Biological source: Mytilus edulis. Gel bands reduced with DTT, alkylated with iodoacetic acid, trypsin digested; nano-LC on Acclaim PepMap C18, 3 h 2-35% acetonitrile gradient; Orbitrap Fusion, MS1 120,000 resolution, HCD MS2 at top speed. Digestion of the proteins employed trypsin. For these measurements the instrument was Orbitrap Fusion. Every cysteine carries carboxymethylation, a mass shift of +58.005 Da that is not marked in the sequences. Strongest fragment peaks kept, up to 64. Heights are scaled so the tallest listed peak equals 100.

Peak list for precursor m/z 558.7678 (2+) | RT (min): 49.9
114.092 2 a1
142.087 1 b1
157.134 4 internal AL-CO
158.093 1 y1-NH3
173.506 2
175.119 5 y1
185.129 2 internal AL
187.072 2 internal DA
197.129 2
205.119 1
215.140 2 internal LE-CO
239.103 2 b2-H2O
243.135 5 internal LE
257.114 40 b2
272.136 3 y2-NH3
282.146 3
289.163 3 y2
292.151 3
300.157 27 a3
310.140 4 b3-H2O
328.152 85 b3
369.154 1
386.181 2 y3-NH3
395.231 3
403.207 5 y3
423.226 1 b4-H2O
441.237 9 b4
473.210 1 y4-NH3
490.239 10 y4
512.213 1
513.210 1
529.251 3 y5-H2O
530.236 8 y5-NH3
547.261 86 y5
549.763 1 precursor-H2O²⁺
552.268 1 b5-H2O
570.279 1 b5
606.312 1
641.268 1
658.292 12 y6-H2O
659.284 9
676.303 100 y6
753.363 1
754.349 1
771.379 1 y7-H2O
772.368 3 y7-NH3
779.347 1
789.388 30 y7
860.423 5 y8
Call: (fo)-IDALEGSNNR [highly likely, 85%]
PTMs: formylation on the N-terminus
Calculated monoisotopic mass: 1115.5207 Da
Precursor error: +0.3 ppm
Bond coverage: 9 of 9
Protein match: Paramyosin (MEDL_24660, A0A8S3RM96)
Location: 175-184
Protein's organism: Mytilus edulis
Observed mass: 1115.521 Da